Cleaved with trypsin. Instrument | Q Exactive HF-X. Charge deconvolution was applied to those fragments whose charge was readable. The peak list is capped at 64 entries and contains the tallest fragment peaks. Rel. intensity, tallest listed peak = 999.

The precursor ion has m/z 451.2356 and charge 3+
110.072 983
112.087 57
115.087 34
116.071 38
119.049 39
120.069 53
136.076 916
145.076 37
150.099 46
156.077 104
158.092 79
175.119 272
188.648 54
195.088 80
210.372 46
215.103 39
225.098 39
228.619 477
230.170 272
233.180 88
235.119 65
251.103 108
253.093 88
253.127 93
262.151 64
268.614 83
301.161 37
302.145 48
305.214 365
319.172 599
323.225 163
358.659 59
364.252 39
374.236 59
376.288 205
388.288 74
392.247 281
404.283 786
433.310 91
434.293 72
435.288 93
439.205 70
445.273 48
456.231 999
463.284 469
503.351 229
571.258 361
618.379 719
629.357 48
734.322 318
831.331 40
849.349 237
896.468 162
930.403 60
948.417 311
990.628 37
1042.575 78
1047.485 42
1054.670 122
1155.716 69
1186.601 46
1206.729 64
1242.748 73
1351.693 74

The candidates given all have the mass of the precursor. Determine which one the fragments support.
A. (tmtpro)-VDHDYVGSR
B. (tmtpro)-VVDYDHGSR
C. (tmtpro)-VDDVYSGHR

It is B, (tmtpro)-VVDYDHGSR. Ion matches (b and y): 5 for A, 13 for B and 6 for C.

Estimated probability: 99%
Explained peaks: 175.119 is y1, 262.151 is y2, 319.172 is y3, 456.231 is y4, 228.619 is y4^2+, 571.258 is y5, 734.322 is y6, 849.349 is y7, 948.417 is y8, 404.283 is b1, 503.351 is b2, 618.379 is b3, 896.468 is b5, 158.092 is y1-NH3, 301.161 is y3-H2O, 302.145 is y3-NH3, 439.205 is y4-NH3, 358.659 is y6-H2O^2+, 831.331 is y7-H2O, 930.403 is y8-H2O, 376.288 is a1, 1351.693 is precursor, 195.088 is HG internal, 215.103 is VD internal, 225.098 is DH-CO internal, 253.093 is DH internal, 110.072 is H immonium, 112.087 is R-NH3 immonium, 136.076 is Y immonium, 305.214 is intact tag